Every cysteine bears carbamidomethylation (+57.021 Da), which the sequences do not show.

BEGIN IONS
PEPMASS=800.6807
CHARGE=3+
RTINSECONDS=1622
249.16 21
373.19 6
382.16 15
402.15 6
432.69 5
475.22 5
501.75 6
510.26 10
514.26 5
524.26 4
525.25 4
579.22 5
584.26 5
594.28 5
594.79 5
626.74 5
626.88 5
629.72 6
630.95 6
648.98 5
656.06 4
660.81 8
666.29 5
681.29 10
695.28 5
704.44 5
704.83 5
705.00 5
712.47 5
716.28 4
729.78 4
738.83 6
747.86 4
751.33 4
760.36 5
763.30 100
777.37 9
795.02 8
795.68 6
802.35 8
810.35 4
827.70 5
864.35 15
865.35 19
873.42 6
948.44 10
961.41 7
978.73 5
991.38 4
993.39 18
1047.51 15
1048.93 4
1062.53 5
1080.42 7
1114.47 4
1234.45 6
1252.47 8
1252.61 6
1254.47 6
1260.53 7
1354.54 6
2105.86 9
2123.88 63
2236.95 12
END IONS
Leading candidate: YIAADKDGNVTGDSETPSEDCR
Probability correct: 0.99
Modifications: only the fixed ones; Formula: C96H150N28O42S; Share of listed intensity explained: 57%; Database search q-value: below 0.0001; Neutral mass: 2399.020 Da
Peak identities:
249.16  a2+
382.16  y6++
524.26  b10++
579.22  y4+
594.28  b12-H2O++
626.74  y11++
660.81  b13++
763.30  y6+
777.37  b7+
810.35  b16-H2O++
864.35  y7+
948.44  b9+
993.39  y8+
1047.51  b10+
1080.42  y9+
1234.45  y11-H2O+
1252.47  y11+
2105.86  y20-H2O+
2123.88  y20+
2236.95  y21+

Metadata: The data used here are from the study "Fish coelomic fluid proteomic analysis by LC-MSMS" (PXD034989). Protease used: trypsin. Spectra from timsTOF Pro.